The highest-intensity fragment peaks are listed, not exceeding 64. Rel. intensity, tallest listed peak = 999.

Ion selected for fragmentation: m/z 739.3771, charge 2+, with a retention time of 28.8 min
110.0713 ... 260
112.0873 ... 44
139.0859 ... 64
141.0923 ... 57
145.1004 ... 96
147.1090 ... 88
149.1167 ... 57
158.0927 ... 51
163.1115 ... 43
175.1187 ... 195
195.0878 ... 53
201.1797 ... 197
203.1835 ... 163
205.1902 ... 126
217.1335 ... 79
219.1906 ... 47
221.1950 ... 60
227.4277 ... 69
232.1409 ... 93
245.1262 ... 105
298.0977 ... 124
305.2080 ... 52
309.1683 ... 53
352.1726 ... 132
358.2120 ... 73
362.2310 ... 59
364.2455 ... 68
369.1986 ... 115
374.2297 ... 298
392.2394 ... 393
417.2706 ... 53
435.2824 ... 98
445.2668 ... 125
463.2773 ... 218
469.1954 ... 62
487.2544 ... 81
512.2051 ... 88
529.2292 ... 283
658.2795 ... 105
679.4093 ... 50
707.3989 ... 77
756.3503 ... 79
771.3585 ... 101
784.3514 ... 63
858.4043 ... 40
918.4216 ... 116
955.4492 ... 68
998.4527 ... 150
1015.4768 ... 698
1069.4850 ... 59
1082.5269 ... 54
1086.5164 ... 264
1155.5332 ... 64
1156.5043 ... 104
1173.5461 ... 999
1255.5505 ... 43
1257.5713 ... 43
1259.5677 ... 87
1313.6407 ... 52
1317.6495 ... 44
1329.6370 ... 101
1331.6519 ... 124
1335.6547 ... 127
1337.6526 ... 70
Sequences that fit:
  [+304.2054]-SAPFIEC[+57.0215]HGR (confidence 0.99)
Modified residues: an iTRAQ 8-plex tag on the N-terminus and carbamidomethylation on C7; Theoretical neutral mass: 1476.7450 Da; Error: -3.6 ppm; Bonds covered: 9 of 9; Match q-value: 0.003; Neutral mass: 1476.740 Da; Order not shown by the fragments: none
Peak assignments: {"110.0713": "imm. H", "112.0873": "imm. R-NH3", "158.0927": "y1-NH3", "175.1187": "y1", "195.0878": "int. HG", "217.1335": "int. PF-CO", "232.1409": "y2", "245.1262": "int. PF", "298.0977": "int. C[+57.0215]H", "352.1726": "y3-NH3", "358.2120": "int. PFI", "364.2455": "a1", "369.1986": "y3", "392.2394": "b1", "435.2824": "a2", "445.2668": "b2-H2O", "463.2773": "b2", "487.2544": "int. PFIE", "512.2051": "y4-NH3", "529.2292": "y4", "658.2795": "y5", "679.4093": "a4", "707.3989": "b4", "771.3585": "y6", "918.4216": "y7", "998.4527": "y8-NH3", "1015.4768": "y8", "1069.4850": "y9-NH3", "1086.5164": "y9"}

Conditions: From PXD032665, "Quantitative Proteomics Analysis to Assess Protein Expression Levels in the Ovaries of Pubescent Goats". The material is from Capra hircus. Conditions of this sample: strain: Anhui white goat; material: ovary; itraq mix: prepubertal and pubertal ovaries. Digestion protease: trypsin. The spectra were recorded on Q Exactive HF.